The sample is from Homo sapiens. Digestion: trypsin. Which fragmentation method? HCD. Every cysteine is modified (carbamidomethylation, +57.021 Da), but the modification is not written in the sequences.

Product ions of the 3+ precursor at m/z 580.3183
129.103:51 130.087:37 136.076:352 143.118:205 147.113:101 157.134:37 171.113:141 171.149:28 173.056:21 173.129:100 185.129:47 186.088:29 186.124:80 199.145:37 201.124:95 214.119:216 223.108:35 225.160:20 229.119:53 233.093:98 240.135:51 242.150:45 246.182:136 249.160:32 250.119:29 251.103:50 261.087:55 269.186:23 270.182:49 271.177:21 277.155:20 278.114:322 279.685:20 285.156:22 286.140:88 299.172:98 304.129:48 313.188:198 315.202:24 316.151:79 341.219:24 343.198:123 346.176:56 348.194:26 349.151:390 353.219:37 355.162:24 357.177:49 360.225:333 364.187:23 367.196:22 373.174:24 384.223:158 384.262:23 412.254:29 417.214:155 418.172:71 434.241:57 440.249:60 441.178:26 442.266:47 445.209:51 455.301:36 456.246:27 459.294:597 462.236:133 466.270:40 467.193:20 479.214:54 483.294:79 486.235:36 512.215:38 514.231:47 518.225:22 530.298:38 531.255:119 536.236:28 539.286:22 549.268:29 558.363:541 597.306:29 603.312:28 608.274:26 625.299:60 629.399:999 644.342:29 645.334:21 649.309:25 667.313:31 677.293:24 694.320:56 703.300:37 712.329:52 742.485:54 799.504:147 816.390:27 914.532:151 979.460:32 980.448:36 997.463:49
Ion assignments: 147.11 [y1 +K] | 246.18 [y2 +V] | 360.23 [y3 +N] | 459.29 [y4 +V] | 558.36 [y5 +V] | 279.69 [y5^2] | 629.40 [y6 +A] | 315.20 [y6^2] | 742.49 [y7 +L] | 799.50 [y8 +G] | 914.53 [y9 +D] | 278.11 [b2 +YN] | 349.15 [b3 +A] | 462.24 [b4 +L] | 625.30 [b5 +Y] | 712.33 [b6 +S] | 997.46 [b9 +LDG] | 129.10 [y1-18] | 130.09 [y1-17] | 343.20 [y3-17] | 442.27 [y4-17] | 261.09 [b2-17] | 445.21 [b4-17] | 608.27 [b5-17] | 694.32 [b6-18] | 979.46 [b9-18] | 250.12 [a2] | 434.24 [a4] | 597.31 [a5] | 143.12 [int GL-28] | 157.13 [int AL-28] | 171.11 [int GL] | 171.15 [int VV-28] | 173.06 [int DG] | 173.13 [int SL-28] | 185.13 [int AL] | 186.09 [int NA] | 186.12 [int VN-28] | 199.15 [int VV] | 201.12 [int SL] | 214.12 [int VN] | 223.11 [int YS-28] | 229.12 [int LD] | 233.09 [int YS-18] | 242.15 [int GLA] | 249.16 [int LY-28] | 251.10 [int YS] | 270.18 [int AVV] | 277.16 [int LY] | 286.14 [int LDG] | 299.17 [int NAL] | 313.19 [int VVN] | 316.15 [int SLD] | 341.22 [int GLAV] | 346.18 [int LYS-18] | 348.19 [int ALY] | 357.18 [int DGLA] | 364.19 [int LYS] | 373.17 [int SLDG] | 384.22 [int AVVN] | 412.25 [int VVNV] | 479.21 [int YSLD] | 136.08 [immonium Y]
Hits:
1. YNALYSLDGLAVVNVK | confident, 99%
Calculated mass: 1737.9301 Da; Precursor error: +1.7 ppm; Taxon: Homo sapiens